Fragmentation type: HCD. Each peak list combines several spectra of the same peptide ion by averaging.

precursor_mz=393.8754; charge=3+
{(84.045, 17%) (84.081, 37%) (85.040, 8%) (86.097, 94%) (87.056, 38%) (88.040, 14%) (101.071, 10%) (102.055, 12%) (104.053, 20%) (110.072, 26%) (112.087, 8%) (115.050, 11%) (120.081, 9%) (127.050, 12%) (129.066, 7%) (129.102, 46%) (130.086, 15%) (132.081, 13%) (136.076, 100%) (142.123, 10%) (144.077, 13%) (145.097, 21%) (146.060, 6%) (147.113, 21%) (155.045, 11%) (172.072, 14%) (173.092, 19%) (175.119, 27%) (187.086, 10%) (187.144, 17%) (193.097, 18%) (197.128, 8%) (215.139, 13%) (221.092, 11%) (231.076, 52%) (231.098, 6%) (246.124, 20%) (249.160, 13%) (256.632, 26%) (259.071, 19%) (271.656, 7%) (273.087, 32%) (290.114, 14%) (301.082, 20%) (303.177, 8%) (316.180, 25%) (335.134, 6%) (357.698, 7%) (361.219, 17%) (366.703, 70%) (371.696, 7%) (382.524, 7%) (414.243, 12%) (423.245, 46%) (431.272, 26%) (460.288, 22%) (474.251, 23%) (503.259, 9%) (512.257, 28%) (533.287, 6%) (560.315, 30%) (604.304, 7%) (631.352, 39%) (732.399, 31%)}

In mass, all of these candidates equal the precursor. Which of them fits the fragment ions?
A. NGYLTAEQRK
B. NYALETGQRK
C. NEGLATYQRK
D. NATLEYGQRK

A; NGYLTAEQRK. Matching the b and y ions to the spectrum gives 11 for A, 3 for B, 3 for C and 3 for D.

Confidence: very high
Matched peaks:
m/z 84.05: E-H2O immonium
m/z 84.08: K-NH3 immonium
m/z 86.10: L/I immonium
m/z 87.06: a1
m/z 101.07: Q immonium
m/z 102.06: E immonium
m/z 112.09: R-NH3 immonium
m/z 129.10: y1-H2O
m/z 130.09: y1-NH3
m/z 136.08: Y immonium
m/z 144.08: a2
m/z 145.10: int TA-CO
m/z 147.11: y1
m/z 155.05: b2-NH3
m/z 172.07: b2
m/z 173.09: int TA
m/z 187.14: int LT-CO
m/z 193.10: int GY-CO
m/z 197.13: int LT-H2O
m/z 215.14: int LT
m/z 221.09: int GY
m/z 271.66: y4-H2O++
m/z 316.18: y5++
m/z 335.13: b3
m/z 357.70: y6-H2O++
m/z 366.70: y6++
m/z 414.24: y3-NH3
m/z 423.25: y7++
m/z 431.27: y3
m/z 533.29: y9++
m/z 560.32: y4
m/z 631.35: y5
m/z 732.40: y6